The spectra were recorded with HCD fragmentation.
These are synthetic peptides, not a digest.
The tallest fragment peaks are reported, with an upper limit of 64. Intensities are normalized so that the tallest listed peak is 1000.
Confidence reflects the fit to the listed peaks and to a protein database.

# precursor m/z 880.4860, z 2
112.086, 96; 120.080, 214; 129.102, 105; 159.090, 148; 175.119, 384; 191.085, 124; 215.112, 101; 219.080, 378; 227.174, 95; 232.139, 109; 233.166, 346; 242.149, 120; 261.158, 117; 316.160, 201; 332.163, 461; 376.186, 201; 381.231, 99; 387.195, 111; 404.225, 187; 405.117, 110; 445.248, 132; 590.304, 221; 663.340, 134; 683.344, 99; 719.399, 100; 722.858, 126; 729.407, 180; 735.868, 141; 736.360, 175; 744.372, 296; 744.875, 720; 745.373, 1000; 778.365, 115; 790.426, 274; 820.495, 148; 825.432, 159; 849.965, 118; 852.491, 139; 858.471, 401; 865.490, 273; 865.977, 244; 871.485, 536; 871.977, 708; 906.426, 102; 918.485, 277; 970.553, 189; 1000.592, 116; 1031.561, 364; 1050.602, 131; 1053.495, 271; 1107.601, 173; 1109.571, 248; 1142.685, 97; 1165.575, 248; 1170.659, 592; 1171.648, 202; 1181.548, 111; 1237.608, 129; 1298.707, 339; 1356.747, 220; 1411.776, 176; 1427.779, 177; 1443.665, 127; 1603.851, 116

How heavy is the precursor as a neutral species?
The expression (m/z − 1.00728) × 2 evaluates to 1758.957 Da.

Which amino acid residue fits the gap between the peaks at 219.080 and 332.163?
Gap 113.083: leucine or isoleucine (L/I), residue mass 113.084.

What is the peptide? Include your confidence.
* SMLLQRLQSLWATGR, probability 0.99

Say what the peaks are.
R-NH3 immonium (112.086), W immonium (159.090), y1 (175.119), a2 (191.085), y2-NH3 (215.112), b2 (219.080), int. LL (227.174), y2 (232.139), int. LQ (242.149), y3-NH3 (316.160), b3 (332.163), y4-NH3 (387.195), y4 (404.225), b4 (445.248), y5 (590.304), b6 (729.407), y7 (790.426), precursor-H2O++ (871.485), precursor-NH3++ (871.977), y8 (918.485), b8 (970.553), y9 (1031.561), b10 (1170.659), y11-NH3 (1298.707), b11 (1356.747), y12-NH3 (1411.776), b12 (1427.779)

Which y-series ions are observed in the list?
y1, y2, y4, y5, y7, y8 and y9.

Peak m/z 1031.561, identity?
m/z 1031.561 = y9; the last 9 residues (LQSLWATGR), charge 1+.

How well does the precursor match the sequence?
The error is +0.6 ppm relative to the theoretical m/z of 880.4854.